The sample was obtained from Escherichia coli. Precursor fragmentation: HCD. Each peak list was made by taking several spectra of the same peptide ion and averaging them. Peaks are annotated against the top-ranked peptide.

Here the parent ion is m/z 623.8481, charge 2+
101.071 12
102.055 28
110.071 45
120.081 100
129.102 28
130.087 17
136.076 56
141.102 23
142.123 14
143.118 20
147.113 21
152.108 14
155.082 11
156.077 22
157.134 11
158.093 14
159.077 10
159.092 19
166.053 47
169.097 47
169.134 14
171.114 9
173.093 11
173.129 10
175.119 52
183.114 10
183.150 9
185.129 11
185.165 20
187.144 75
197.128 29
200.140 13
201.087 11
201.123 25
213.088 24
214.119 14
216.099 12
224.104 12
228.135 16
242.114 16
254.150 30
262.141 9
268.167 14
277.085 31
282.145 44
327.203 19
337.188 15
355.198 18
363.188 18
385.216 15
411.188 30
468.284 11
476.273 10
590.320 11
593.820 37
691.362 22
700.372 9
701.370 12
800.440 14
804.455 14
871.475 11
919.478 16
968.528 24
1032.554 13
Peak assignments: y1 at 147.113, y2 at 262.141, y3 at 363.188, y4 at 476.273, y5 at 590.320, y6 at 691.362, y7 at 804.455, y8 at 919.478, y9 at 1032.554, y1-H2O at 129.102, y1-NH3 at 130.087, b2-H2O at 197.128, b9-NH3 at 968.528, a2 at 187.144
Likeliest peptide: LTLDITNLTDK (secure)
Modified residues: none; Molecular formula: C54H95N13O20; Monoisotopic mass: 1245.6816 Da; Protein: Alpha-2-macroglobulin (yfhM, P76578); Organism: Escherichia coli